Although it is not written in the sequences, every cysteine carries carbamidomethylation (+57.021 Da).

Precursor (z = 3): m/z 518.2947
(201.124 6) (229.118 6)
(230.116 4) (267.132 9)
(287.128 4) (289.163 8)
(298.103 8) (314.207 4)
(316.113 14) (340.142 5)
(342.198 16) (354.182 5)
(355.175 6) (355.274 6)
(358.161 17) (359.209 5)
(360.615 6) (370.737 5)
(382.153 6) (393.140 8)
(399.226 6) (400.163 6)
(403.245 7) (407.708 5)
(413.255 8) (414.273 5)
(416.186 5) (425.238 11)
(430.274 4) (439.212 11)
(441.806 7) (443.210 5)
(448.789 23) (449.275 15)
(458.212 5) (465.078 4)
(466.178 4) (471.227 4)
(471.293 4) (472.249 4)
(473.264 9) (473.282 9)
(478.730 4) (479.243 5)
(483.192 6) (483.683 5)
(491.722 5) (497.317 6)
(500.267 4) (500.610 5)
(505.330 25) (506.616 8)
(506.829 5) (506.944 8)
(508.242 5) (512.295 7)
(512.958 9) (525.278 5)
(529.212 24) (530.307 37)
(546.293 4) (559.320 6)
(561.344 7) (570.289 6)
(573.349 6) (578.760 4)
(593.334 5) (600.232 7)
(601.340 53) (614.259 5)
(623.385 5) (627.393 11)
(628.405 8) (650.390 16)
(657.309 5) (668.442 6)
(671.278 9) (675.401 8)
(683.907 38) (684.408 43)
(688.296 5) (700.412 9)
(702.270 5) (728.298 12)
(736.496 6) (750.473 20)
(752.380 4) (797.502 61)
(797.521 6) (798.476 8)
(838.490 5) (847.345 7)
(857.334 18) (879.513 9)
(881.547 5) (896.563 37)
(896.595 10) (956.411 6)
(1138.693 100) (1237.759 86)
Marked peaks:
b3-H2O 298.103
b3 316.113
internal EEV 358.161
y6++ 370.737
internal EIVG 399.226
y8++ 448.789
y4 471.293
y9++ 505.330
precursor-H2O+++ 512.295
y10-NH3++ 561.344
y5 627.393
b6 657.309
y12-NH3++ 675.401
y12++ 683.907
y12++ isotope 684.408
y7 797.502
y8 896.563
y10 1138.693
y11 1237.759
Proposed peptide: GEEVEIVGIRPVQK
Probability correct: 99%
Molecular formula: C68H117N19O22
Calculated mass: 1551.8621 Da
Share of listed intensity explained: 44%
Bond coverage: 9 of 13
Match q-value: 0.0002
From protein: Elongation factor Tu (tufA, Q99QM0)
Position in protein: 242-255

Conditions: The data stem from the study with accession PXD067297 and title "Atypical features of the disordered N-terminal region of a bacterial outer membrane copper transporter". Sample species: Caulobacter vibrioides NA1000. Sample conditions: strain: NA1000; medium: PYE. Enzyme: trypsin. Instrument: timsTOF Pro.